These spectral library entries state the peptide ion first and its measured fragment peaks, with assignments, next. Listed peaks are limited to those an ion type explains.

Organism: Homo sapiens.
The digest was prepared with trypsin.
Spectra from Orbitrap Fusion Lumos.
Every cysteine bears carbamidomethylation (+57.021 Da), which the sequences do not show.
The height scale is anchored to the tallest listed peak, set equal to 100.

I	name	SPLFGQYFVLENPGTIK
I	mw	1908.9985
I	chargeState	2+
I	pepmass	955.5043
> 157.10  28 a(2)
> 185.09  42 b(2)
> 280.17  31 b(3)-H2O
> 298.18  62 b(3)
> 515.32  100 y(5)
> 629.37  42 y(6)
> 758.40  35 y(7)
> 871.48  43 y(8)
> 1117.63  30 y(10)
> 1280.68  38 y(11)
> 1281.69  41 y(11) M+1
> 1465.76  50 y(13)
$$$$
Reliability: almost certain, 99%

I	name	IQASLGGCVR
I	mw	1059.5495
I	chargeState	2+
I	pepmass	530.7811
> 172.11  1 int QA-CO
> 173.13  1 int SL-CO
> 175.12  4 y(1)
> 200.10  3 int QA
> 201.12  2 int SL
> 214.15  2 a(2)
> 225.12  10 b(2)-NH3
> 242.15  32 b(2)
> 269.13  2 int QAS-H2O
> 287.14  1 int QAS
> 313.19  8 b(3)
> 331.17  1 y(6)^2
> 382.21  3 b(4)-H2O
> 400.22  2 b(4)
> 434.22  1 y(3)
> 465.23  12 y(9)-H2O^2
> 491.24  6 y(4)
> 522.26  2 parent-NH3^2
> 548.26  31 y(5)
> 661.34  12 y(6)
> 730.36  1 y(7)-H2O
> 748.37  31 y(7)
> 801.40  3 y(8)-H2O
> 819.41  100 y(8)
> 930.44  10 y(9)-NH3
> 947.47  6 y(9)
$$$$
Reliability: almost certain, 99%

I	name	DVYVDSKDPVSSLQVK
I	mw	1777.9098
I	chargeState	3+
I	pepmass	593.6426
> 147.11  10 y(1)
> 169.13  4 int PV-CO
> 187.11  100 a(2)
> 197.13  6 int PV
> 201.12  3 int SL
> 215.10  23 b(2)
> 216.13  7 int SK
> 235.14  27 int VY-CO
> 242.15  3 int LQ
> 246.18  13 y(2)
> 263.14  9 int VY
> 313.15  6 int DSK-H2O
> 331.16  9 int DSK
> 357.21  4 y(3)-NH3
> 374.24  5 y(3)
> 378.17  20 b(3)
> 416.22  5 int SSLQ
> 446.19  16 int DSKD
> 487.32  5 y(4)
> 550.82  5 y(10)^2
> 574.36  8 y(5)
> 612.34  4 int PVSSLQ
> 642.84  4 y(12)-H2O^2
> 643.34  4 y(12)-NH3^2
> 651.85  23 y(12)^2
> 661.39  45 y(6)
> 701.38  19 y(13)^2
> 760.45  5 y(7)
> 782.91  32 y(14)^2
> 857.51  54 y(8)
> 922.42  16 b(8)
> 972.54  52 y(9)
> 1019.46  4 b(9)
> 1187.66  3 y(11)
$$$$
Reliability: almost certain, 99%

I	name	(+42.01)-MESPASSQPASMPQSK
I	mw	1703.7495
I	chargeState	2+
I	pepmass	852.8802
> 147.11  16 y(1)
> 174.06  26 b(1)
> 226.12  26 int QP
> 234.15  18 y(2)
> 256.13  22 int SPA
> 303.10  25 b(2)
> 372.12  17 b(3)-H2O
> 390.13  22 b(3)
> 459.26  100 y(4)
> 658.32  24 y(13)^2
> 845.42  99 y(8)
> 1147.56  33 y(11)
$$$$
Reliability: almost certain, 99%